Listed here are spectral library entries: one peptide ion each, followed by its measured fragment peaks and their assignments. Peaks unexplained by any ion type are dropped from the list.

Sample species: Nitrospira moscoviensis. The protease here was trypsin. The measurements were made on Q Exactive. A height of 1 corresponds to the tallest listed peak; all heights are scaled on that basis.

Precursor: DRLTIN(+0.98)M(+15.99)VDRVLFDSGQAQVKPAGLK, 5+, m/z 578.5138
[255.109, 0.22] <b2-NH3>, [272.136, 0.20] <b2>, [339.204, 0.21] <internal-PAGL>, [456.285, 0.15] <y9^2>, [468.250, 0.25] <b4-H2O>, [485.310, 1.00] <y5>,
[486.262, 0.75] <b4>, [548.832, 0.15] <y11^2>, [571.359, 0.38] <a5>, [592.344, 0.21] <y12^2>, [599.354, 0.49] <b5>, [613.405, 0.42] <y6>,
[616.302, 0.16] <b10^2>, [649.856, 0.20] <y13^2>, [712.475, 0.32] <y7>, [714.380, 0.43] <b6>, [723.391, 0.19] <y14^2>, [840.539, 0.17] <y8>,
[911.573, 0.36] <y9>
Est. probability: 0.98

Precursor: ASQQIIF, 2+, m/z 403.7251
[84.045, 0.07] <imm Q-NH3>, [86.097, 1.00] <imm L/I>, [101.072, 0.19] <imm Q>, [120.081, 0.74] <imm F>, [131.083, 0.02] <a2>, [159.077, 0.05] <b2>,
[166.087, 0.48] <y1>, [216.099, 0.04] <internal-SQ>, [242.151, 0.03] <internal-QI>, [257.125, 0.10] <internal-QQ>, [269.126, 0.05] <b3-H2O>, [279.172, 0.04] <y2>,
[287.137, 0.04] <b3>, [344.156, 0.04] <internal-SQQ>, [397.182, 0.03] <b4-H2O>, [415.194, 0.14] <b4>, [528.278, 0.03] <b5>
Est. probability: 0.95

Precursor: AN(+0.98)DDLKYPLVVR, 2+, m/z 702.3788
[112.087, 0.12] <imm R-NH3>, [136.075, 0.37] <imm Y>, [175.119, 0.64] <y1>, [187.071, 0.22] <b2>, [211.143, 0.10] <internal-PL>, [231.060, 0.14] <internal-N(+0.98)D>,
[302.097, 0.18] <b3>, [310.210, 0.12] <internal-PLV>, [417.123, 0.38] <b4>, [583.391, 0.80] <y5>, [746.453, 1.00] <y6>, [874.539, 0.46] <y7>,
[987.628, 0.15] <y8>
Est. probability: 0.98

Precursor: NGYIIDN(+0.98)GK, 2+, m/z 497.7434
[84.081, 0.21] <imm K-NH3>, [86.097, 1.00] <imm L/I>, [87.055, 0.16] <a1>, [88.039, 0.22] <imm D>, [129.102, 0.33] <y1-H2O>, [136.075, 0.68] <imm Y>,
[144.076, 0.12] <a2>, [147.112, 0.17] <y1>, [172.071, 0.20] <b2>, [204.134, 0.30] <y2>, [319.159, 0.22] <y3>, [335.133, 0.24] <b3>,
[434.185, 0.16] <y4>, [547.269, 0.16] <y5>, [660.347, 0.13] <y6>
Est. probability: 0.99